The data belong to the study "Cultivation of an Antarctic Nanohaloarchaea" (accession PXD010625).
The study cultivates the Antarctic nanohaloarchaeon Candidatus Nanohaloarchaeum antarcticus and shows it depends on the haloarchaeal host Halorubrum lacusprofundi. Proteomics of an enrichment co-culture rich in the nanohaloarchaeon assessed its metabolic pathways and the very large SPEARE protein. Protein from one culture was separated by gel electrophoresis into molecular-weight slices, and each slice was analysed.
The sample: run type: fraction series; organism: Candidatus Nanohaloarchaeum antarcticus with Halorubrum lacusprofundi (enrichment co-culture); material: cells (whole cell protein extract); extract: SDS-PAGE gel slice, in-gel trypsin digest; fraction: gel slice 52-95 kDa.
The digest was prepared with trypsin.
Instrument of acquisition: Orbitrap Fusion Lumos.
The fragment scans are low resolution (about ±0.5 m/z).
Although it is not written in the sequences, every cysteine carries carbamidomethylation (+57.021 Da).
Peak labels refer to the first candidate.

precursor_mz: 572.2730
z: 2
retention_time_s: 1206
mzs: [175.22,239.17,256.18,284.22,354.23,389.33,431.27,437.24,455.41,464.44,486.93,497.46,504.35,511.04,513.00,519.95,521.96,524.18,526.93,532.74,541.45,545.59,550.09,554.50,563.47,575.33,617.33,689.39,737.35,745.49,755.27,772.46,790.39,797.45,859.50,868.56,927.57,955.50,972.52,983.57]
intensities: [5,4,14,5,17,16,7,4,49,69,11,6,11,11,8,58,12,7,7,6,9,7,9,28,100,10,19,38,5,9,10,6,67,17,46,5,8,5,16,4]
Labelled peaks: 175.22 -> y1 +R, 389.33 -> y3 +TL, 504.35 -> y4 +D, 575.33 -> y5 +A, 689.39 -> y6 +N, 790.39 -> y7 +T, 927.57 -> y8 +H, 464.44 -> y8++, 521.96 -> y9++ +D, 354.23 -> b3 +TDH, 755.27 -> b7, 772.46 -> y7-H2O, 513.00 -> y9-H2O++, 437.24 -> b4-H2O, 737.35 -> b7-H2O, 455.41 -> b4 or y8-H2O++, 563.47 -> parent-H2O++
Sequences that fit:
#1 TDHTNADTLR (99%)
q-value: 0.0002